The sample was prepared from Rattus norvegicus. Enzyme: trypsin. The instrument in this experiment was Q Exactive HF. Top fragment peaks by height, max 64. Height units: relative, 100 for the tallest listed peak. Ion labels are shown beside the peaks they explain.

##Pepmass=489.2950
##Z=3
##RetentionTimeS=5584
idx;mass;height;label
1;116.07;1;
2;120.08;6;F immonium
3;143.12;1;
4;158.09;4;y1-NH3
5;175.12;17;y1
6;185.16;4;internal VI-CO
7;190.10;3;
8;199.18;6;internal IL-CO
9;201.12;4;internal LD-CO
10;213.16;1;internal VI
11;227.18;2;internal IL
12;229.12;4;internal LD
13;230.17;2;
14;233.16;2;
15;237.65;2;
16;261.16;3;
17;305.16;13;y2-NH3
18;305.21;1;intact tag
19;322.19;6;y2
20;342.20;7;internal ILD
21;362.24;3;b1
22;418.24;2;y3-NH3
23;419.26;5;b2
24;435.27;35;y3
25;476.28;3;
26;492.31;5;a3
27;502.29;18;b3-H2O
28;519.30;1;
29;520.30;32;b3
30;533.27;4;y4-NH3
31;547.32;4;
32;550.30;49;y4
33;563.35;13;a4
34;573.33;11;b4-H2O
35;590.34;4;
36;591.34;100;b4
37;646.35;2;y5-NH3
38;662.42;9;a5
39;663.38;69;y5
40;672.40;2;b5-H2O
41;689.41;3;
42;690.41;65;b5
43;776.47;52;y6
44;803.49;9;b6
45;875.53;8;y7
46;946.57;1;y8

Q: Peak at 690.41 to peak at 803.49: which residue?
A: The residue mass of leucine or isoleucine (L/I) is 113.08, which matches the gap of 113.08.

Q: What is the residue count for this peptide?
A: Its length is 11 residues.

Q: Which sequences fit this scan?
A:
#1 [TMTpro]-GGTAVILDIFR - 0.99

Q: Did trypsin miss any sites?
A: No.

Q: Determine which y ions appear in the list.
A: y1, y2, y3, y4, y5, y6, y7 and y8.

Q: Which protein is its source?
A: N-terminal EF-hand calcium-binding protein 2 (Necab2, F1LQY6), residues 63 to 73.

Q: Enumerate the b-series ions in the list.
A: b1, b2, b3, b4, b5 and b6.